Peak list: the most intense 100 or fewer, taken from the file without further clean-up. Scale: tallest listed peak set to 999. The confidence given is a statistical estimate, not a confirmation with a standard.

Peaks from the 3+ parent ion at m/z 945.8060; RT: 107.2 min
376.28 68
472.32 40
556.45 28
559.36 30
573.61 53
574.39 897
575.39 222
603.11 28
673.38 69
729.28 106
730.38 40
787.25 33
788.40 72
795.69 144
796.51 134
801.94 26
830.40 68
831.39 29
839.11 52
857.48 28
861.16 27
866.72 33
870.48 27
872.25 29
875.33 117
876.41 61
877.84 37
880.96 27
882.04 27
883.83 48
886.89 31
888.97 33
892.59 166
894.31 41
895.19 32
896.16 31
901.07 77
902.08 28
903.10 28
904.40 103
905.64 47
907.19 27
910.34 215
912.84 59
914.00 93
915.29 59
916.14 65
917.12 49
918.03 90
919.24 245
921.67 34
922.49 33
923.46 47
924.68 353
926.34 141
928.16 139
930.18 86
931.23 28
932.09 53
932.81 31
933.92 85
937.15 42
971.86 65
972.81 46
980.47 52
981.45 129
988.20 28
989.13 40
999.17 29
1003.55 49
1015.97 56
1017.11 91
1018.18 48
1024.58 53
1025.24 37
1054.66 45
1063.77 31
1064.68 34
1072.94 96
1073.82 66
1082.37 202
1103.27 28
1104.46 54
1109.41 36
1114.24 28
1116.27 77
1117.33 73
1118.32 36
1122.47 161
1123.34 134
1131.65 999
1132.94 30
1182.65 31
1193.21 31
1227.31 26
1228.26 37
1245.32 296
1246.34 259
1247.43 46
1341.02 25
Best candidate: [TMT6plex]-LESGLTNGDEPM[Oxidation]DQDLSDVPTK[TMT6plex]
Confidence in the match: firm, 99%
Calculated mass: 2834.3897 Da
Precursor mass error: +2.3 ppm
Protein: Cleavage and polyadenylation specificity factor subunit 2 (CPSF2, Q9P2I0)
Location: 500-521
Species: Homo sapiens
Precursor neutral mass: 2834.396 Da
Ions assigned:
ion	m/z
y1	376.28
y3	574.39
y3 13C	575.39
y4	673.38
b5	729.28
b5 13C	730.38
y5	788.40
y12^2	795.69
b6	830.40
b6 13C	831.39
y6	875.33
y6 13C	876.41
y14^2	918.03
b15^2	924.68
b7-H2O	926.34
b16^2	981.45
b18-H2O^2	1072.94
b18^2	1082.37
b19-H2O^2	1122.47
b19^2	1131.65
b10	1245.32
b10 13C	1246.34

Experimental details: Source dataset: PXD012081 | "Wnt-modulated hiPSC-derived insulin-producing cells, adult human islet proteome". Sample: Homo sapiens. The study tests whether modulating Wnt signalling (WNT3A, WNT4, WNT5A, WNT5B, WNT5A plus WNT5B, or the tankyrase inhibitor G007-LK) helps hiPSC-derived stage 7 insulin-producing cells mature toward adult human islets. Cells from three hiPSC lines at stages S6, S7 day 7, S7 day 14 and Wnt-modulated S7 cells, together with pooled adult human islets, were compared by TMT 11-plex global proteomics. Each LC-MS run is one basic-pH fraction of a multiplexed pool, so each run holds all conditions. Experimental condition: run type: fraction series; material: hiPSC-derived pancreatic endocrine cells and adult pancreatic islets (mixed in TMT pool); extract: basic pH reversed-phase peptide fraction. Cleaved with trypsin. How were the spectra acquired? On Orbitrap Fusion, using CID. Fragment tolerance: 0.5 m/z.